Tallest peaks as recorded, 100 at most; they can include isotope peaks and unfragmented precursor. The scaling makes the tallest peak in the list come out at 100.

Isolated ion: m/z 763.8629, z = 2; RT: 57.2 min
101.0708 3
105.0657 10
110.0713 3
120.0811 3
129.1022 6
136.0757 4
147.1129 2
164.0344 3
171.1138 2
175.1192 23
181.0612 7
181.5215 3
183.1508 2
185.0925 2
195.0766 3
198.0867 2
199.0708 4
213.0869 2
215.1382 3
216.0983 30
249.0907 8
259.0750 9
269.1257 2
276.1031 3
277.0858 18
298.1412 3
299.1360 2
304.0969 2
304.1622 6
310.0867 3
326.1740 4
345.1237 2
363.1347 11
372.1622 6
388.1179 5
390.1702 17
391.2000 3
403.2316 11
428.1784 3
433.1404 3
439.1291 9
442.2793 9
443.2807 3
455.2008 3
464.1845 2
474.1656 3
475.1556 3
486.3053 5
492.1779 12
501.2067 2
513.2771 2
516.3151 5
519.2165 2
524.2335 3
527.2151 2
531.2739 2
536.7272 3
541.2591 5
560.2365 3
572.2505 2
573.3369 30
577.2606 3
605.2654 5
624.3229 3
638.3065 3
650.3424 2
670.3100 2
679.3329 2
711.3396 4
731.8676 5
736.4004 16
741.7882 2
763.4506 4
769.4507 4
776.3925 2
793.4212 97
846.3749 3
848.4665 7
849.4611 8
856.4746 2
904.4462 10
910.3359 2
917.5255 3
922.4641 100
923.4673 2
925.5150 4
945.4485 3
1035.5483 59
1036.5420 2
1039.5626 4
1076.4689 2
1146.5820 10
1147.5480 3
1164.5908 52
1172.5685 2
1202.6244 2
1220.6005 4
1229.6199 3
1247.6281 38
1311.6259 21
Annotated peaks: 175.1192 [y1], 304.1622 [y2], 403.2316 [y3], 516.3151 [y4], 573.3369 [y5], 736.4004 [y6], 793.4212 [y7], 922.4641 [y8], 1035.5483 [y9], 1164.5908 [y10], 1311.6259 [y11], 216.0983 [b2], 363.1347 [b3], 492.1779 [b4], 605.2654 [b5], 776.3925 [y7-NH3], 904.4462 [y8-H2O], 1146.5820 [y10-H2O], 1247.6281 [y11-CH4SO], 711.3396 [y12-H2O++], 198.0867 [b2-H2O], 199.0708 [b2-NH3], 299.1360 [b3-CH4SO], 345.1237 [b3-H2O], 428.1784 [b4-CH4SO], 474.1656 [b4-H2O], 475.1556 [b4-NH3], 541.2591 [b5-CH4SO], 670.3100 [b6-CH4SO], 464.1845 [a4], 731.8676 [parent-CH4SO++], 171.1138 [int. GL], 249.0907 [int. M(ox)E-CO], 259.0750 [int. M(ox)E-H2O], 276.1031 [int. QM(ox)], 277.0858 [int. M(ox)E], 372.1622 [int. M(ox)EL-H2O], 390.1702 [int. M(ox)EL], 391.2000 [int. GYGL], 519.2165 [int. M(ox)ELE], 101.0708 [imm(Q)], 136.0757 [imm(Y)], 923.4673 [y8 isotope]
Best match: SQM(ox)ELEGYGLVER [high]
Modified residues: oxidation on M3
Elemental formula: C64H103N17O24S
Theoretical neutral mass: 1525.7083 Da
Error: +2.0 ppm
Bonds covered: 11 of 12
Order taken from the database: S1-Q2

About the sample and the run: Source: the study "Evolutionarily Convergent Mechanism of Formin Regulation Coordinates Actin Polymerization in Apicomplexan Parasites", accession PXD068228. Taxon: Toxoplasma gondii ME49. Enzymatic digestion was performed using trypsin. Measurements were performed with Orbitrap Eclipse as the instrument.